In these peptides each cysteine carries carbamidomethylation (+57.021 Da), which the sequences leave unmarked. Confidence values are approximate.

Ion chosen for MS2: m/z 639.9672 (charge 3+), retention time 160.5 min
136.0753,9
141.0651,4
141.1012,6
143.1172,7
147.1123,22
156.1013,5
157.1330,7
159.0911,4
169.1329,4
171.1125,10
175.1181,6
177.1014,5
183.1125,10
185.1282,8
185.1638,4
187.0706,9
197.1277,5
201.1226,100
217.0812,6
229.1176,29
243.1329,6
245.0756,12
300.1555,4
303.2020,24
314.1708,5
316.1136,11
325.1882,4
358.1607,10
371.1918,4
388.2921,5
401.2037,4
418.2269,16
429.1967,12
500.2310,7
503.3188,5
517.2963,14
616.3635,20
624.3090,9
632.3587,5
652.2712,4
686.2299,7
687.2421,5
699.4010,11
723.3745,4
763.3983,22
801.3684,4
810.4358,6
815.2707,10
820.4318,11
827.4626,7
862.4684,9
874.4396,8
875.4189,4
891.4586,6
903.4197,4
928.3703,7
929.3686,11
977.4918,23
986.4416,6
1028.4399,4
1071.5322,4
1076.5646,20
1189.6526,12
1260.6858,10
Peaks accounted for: {"147.1123": "y1 +K", "303.2020": "y3 +GV", "418.2269": "y4 +D", "517.2963": "y5 +V", "616.3635": "y6 +V", "763.3983": "y7 +M[Oxidation]", "891.4586": "y8 +Q", "171.1125": "b2 +LG", "686.2299": "b6", "815.2707": "b7 +E", "401.2037": "y4-17", "699.4010": "y7-64", "827.4626": "y8-64", "143.1172": "a2", "314.1708": "internal VVD", "371.1918": "internal VVDG"}
Match: LGFSEVELVQM[Oxidation]VVDGVK with an iron(III) ion in place of three protons (+52.911 Da) (unlocalised) 90%
From protein: Creatine kinase B-type (Ckb, Q04447)
Species: Mus musculus

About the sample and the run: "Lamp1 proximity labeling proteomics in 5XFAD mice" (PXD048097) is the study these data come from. The sample material stems from Mus musculus. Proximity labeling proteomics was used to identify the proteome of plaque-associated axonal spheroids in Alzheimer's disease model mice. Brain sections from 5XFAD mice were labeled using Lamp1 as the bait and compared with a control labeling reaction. Sample details: treatment: proximity labeling with Lamp1 bait. Proteolysis: trypsin. Fragmentation by HCD; spectra measured on Q Exactive.